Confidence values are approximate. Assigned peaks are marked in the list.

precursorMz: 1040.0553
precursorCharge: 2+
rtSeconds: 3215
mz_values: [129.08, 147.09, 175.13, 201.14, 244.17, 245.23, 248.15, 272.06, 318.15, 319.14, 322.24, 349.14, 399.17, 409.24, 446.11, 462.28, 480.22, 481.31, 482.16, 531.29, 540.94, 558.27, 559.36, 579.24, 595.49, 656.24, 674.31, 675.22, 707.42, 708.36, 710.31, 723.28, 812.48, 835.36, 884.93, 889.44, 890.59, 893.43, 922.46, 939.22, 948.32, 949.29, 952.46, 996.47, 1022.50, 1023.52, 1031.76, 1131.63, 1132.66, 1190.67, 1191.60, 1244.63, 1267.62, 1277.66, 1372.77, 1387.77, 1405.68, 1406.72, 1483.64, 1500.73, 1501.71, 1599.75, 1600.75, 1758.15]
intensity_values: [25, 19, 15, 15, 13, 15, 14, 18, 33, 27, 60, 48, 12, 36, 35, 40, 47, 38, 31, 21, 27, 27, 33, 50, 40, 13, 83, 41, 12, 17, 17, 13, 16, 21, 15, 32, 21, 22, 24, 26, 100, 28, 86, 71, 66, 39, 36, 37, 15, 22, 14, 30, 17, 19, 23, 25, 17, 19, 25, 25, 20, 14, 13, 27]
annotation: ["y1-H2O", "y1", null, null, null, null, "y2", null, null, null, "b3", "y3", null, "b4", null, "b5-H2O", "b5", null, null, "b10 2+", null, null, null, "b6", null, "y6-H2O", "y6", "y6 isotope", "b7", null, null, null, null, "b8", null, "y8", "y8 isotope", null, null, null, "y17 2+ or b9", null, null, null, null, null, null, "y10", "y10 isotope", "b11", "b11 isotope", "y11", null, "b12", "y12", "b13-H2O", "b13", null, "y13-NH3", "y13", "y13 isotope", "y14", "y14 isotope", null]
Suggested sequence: ALHSAVQQLLESQPEVTTK, probability 99%
PTMs: none
Calculated monoisotopic mass: 2078.1008 Da
Precursor error: -2.3 ppm
Matched intensity: 52%
Cleavages seen: 14 of 18
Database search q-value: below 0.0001
Organism: Xenopus laevis
Stretches of unproven order: A1-H3, P14-V16

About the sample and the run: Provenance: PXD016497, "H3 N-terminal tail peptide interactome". Derived from Xenopus laevis. Sample details: material: egg extract; extract: biotinylated H3.3 N-terminal tail peptide pull-down, streptavidin beads. The peptides come from proteins digested with trypsin. Which instrument and fragmentation? Orbitrap Fusion and HCD. Expect fragment mass errors of up to 0.5 m/z.